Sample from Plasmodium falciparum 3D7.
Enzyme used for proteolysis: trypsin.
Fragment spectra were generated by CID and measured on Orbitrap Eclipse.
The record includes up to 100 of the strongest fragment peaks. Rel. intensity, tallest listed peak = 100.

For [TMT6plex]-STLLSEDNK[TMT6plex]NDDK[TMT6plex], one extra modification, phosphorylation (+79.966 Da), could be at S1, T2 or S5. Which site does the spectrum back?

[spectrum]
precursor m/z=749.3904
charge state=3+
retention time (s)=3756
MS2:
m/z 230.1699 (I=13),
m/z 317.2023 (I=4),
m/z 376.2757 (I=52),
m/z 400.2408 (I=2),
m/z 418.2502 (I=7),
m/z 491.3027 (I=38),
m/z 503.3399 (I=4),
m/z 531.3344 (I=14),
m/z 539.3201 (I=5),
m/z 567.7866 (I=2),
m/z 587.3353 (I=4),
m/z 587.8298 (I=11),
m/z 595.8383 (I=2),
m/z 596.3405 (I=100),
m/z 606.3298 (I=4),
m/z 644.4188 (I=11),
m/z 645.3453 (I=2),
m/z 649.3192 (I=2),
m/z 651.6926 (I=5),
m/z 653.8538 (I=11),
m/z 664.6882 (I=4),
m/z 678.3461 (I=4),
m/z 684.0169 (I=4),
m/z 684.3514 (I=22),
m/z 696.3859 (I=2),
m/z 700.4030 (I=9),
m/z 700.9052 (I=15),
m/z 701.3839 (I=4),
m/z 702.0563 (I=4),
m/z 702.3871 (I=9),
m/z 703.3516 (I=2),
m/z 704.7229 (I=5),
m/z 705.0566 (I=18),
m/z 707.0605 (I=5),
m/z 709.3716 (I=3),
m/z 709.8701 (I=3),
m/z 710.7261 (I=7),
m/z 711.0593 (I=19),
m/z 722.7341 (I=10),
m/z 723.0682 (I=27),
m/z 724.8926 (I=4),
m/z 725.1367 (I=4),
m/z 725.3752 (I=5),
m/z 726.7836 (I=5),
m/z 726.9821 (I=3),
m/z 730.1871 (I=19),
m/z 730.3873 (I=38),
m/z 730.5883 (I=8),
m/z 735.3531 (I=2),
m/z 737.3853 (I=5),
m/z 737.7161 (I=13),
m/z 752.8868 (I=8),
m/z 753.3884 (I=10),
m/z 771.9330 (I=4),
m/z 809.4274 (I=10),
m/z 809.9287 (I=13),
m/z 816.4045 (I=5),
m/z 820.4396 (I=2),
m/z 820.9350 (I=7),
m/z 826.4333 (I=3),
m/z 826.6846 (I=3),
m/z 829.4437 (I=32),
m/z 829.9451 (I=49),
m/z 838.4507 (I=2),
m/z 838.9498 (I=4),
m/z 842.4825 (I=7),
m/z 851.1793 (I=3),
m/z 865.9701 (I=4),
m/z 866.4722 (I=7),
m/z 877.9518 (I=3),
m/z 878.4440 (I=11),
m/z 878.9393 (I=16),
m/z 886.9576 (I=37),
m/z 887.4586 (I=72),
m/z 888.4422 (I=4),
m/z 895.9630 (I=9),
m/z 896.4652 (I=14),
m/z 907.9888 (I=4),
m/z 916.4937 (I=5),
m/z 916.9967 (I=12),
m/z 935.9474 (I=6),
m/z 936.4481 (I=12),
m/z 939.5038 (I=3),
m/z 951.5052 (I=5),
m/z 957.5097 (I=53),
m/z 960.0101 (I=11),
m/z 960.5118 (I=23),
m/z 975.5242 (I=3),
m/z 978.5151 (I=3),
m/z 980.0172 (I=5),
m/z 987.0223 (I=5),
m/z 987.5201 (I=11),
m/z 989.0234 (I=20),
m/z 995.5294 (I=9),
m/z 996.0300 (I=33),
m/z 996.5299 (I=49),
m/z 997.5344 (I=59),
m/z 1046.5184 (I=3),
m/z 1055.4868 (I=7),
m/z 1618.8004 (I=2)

A modification at S5 accounts for b2 at 418.2502, b3 at 531.3344 and b4 at 644.4188, whereas one at T2 does not. The site that agrees with b2 at 418.2502, b3 at 531.3344 and b4 at 644.4188 is S5 and not S1. Position of the modification: S5. Written out: [TMT6plex]-STLLS[Phospho]EDNK[TMT6plex]NDDK[TMT6plex].

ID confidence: 99%
Labelled peaks: 596.3405 = y6(2+), 887.4586 = b12-H3PO4(2+) 13C, 957.5097 = b7-H3PO4, 376.2757 = y1, 829.9451 = b11-H3PO4(2+) 13C, 491.3027 = y2, 886.9576 = b12-H3PO4(2+), 829.4437 = b11-H3PO4(2+), 531.3344 = b3, 809.9287 = y10-H3PO4(2+) 13C, 230.1699 = tag ion, 936.4481 = b12(2+) 13C, 653.8538 = y7(2+), 644.4188 = b4, 587.8298 = y6-NH3(2+), 809.4274 = y10-H3PO4(2+), 753.3884 = y9-H3PO4(2+) 13C, 752.8868 = y9-H3PO4(2+), 418.2502 = b2, 842.4825 = b6-H3PO4, 866.4722 = y11-H3PO4(2+) 13C, 1055.4868 = b7, 935.9474 = b12(2+), 916.4937 = y12-H3PO4(2+), 539.3201 = y5(2+), 317.2023 = b1, 771.9330 = b10-H3PO4(2+), 606.3298 = y3, 587.3353 = y6-H2O(2+), 503.3399 = a3, 865.9701 = y11-H3PO4(2+), 709.8701 = y8-H2O(2+) 13C, 709.3716 = y8-H2O(2+), 400.2408 = b2-H2O, 703.3516 = y4-NH3, 645.3453 = y7-NH3(2+)